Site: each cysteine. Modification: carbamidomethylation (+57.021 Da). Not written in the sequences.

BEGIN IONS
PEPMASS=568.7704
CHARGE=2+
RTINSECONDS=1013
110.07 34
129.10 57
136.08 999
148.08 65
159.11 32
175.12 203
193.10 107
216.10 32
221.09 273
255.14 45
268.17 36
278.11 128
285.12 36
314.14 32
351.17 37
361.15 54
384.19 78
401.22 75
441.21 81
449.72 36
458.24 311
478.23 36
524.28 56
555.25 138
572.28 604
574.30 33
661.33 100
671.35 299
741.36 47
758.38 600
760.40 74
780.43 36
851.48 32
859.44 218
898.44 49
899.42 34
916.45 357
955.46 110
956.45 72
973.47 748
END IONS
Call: YGGTSVNGPER (99%)
PTMs: none; Theoretical neutral mass: 1135.5258 Da; Residues the ladder does not order: P9-E10
What each peak is:
136.08: Y immonium
973.47: y10
572.28: y5
758.38: y7
916.45: y9
458.24: y4
671.35: y6
221.09: b2
175.12: y1
555.25: y5-NH3
278.11: b3
955.46: y10-H2O
193.10: a2
441.21: y4-NH3
384.19: y3-NH3
401.22: y3
956.45: y10-NH3
361.15: b4-H2O
898.44: y9-H2O
741.36: y7-NH3
449.72: y9-H2O++
478.23: y10-H2O++
899.42: y9-NH3
216.10: int GGT

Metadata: Sample species: Moorella thermoacetica ATCC 39073. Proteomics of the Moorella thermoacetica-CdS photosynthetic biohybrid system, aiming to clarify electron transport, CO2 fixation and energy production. The sample: strain: ATCC 39073. enzyme=trypsin. Instrument: Orbitrap Fusion Lumos, HCD.